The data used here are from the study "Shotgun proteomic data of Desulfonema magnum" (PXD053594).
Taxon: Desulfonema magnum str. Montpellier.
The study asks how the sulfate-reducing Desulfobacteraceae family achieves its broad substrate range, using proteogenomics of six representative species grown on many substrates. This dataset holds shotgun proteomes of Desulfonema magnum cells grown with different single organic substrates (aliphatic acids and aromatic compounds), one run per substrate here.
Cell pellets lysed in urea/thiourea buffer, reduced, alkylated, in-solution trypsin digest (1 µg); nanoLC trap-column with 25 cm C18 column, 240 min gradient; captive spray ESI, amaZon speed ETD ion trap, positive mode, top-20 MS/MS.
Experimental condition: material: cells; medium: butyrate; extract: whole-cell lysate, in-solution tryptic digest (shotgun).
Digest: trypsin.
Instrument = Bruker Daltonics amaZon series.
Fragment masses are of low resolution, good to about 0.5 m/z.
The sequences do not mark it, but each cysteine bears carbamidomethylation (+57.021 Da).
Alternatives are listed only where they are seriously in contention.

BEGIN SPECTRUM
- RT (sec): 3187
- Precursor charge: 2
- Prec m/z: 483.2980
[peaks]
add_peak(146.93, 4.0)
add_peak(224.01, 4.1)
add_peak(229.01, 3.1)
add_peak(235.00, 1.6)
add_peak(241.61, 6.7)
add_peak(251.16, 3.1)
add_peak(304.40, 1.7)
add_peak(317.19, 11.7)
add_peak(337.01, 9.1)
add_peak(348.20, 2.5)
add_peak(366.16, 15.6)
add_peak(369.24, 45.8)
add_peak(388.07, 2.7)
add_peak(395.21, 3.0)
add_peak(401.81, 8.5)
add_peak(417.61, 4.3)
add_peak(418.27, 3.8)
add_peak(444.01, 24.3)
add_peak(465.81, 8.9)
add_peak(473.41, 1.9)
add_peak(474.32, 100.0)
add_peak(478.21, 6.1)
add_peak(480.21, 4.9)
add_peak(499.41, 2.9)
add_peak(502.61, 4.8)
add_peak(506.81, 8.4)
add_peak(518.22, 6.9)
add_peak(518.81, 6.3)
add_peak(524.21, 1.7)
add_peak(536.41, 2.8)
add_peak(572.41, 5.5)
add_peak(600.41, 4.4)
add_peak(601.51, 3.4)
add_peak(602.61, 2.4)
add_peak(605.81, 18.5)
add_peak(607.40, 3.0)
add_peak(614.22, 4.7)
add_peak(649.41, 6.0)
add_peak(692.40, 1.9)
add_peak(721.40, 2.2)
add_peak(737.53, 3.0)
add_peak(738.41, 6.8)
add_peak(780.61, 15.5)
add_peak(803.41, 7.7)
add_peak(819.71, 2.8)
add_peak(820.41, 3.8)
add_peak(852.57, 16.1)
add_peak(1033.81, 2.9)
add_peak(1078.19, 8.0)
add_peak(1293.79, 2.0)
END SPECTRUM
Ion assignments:
- 317.19: y3
- 600.41: y6
- 737.53: y7
- 369.24: y7++
- 852.57: y8
- 366.16: b3
- 536.41: b5
- 649.41: b6
- 348.20: b3-H2O
- 518.22: b5-H2O
- 692.40: a7
- 474.32: precursor-H2O++
Proposed peptide: IDHLGIAVK
Certainty: very high, 98%
Mods: none
Molecular formula: C44H76N12O12
Cleavages seen: 5 of 8
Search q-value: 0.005
Protein match: Methylmalonyl-CoA epimerase (mce, A0A975BNC6)
Position in protein: 6-14
Taxon: Desulfonema magnum
Observed mass: 964.581 Da
Order not shown by the fragments: L4-G5, A7-K9